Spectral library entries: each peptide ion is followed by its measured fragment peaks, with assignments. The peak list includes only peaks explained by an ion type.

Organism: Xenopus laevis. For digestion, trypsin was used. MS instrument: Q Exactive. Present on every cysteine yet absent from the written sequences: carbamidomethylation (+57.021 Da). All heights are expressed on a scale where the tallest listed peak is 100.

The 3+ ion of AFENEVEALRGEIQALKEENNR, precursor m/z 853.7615
- 191.118 | 100 [a2]
- 214.155 | 16 [int IQ-CO]
- 215.139 | 40 [int EI-CO]
- 219.112 | 45 [b2]
- 226.082 | 24 [int EN-H2O]
- 240.134 | 16 [int KE-H2O]
- 242.150 | 24 [int IQ]
- 243.134 | 30 [int EI]
- 244.093 | 25 [int EN]
- 258.145 | 13 [int KE]
- 277.117 | 15 [int FE]
- 403.205 | 24 [y3]
- 532.248 | 33 [y4]
- 661.287 | 53 [y5]
- 789.386 | 42 [y6]
- 835.440 | 14 [y14++]
- 870.966 | 17 [y15++]
- 902.471 | 28 [y7]
- 935.489 | 40 [y16++]
- 973.514 | 26 [y8]
- 985.024 | 27 [y17++]
- 1049.545 | 15 [y18++]
- 1106.562 | 25 [y19++]
- 1162.579 | 23 [y20-NH3++]
- 1171.103 | 26 [y20++]
- 1345.638 | 14 [b12]
Confidence: firm